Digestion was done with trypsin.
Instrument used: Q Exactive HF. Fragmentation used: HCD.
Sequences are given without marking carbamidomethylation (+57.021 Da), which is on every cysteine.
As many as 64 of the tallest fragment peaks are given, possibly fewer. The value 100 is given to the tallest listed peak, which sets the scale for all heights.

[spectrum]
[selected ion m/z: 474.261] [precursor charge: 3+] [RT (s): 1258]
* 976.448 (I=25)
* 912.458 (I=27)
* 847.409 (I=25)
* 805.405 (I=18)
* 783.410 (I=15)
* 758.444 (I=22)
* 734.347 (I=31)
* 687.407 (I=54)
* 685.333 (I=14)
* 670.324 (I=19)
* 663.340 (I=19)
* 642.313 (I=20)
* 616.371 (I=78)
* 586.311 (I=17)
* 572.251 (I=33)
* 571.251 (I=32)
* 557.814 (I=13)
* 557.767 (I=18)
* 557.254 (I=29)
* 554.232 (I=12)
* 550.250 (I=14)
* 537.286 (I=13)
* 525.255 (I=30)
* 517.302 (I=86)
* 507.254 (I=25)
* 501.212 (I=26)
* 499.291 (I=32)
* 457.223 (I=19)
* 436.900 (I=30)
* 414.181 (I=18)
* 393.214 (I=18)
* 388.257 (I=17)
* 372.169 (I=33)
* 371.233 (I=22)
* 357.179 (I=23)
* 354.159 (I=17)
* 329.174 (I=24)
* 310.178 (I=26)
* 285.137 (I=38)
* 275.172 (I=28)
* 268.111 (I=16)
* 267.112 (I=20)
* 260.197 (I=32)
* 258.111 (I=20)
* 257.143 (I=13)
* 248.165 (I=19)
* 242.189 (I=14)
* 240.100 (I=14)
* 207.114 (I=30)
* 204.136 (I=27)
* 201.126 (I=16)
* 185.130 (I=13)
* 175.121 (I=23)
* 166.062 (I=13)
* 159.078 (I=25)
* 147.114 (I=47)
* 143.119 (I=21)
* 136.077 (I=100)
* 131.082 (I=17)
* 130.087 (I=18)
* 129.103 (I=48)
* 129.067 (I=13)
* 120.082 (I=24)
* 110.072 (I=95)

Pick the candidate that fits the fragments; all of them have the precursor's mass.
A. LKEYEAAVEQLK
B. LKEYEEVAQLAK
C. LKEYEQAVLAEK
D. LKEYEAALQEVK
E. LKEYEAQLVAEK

Candidate A. Matched b and y ions per candidate: 11 for A, 5 for B, 5 for C, 8 for D and 6 for E.

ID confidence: near certain
Matched peaks: 129.10 [y1-18], 130.09 [y1-17], 136.08 [imm. Y], 147.11 [y1], 242.19 [b2], 260.20 [y2], 357.18 [int(VEQ)], 371.23 [b3], 388.26 [y3], 499.29 [y4-18], 517.30 [y4], 616.37 [y5], 663.34 [b5], 687.41 [y6], 758.44 [y7], 805.41 [b7]
Likely interfering peptide: ASFHELYNM[Oxidation]YK, charge 3, m/z 473.55; its peaks: 159.08 [b2], 310.18 [y2], 572.25 [b5], 685.33 [b6], 847.41 [y6], 976.45 [y7]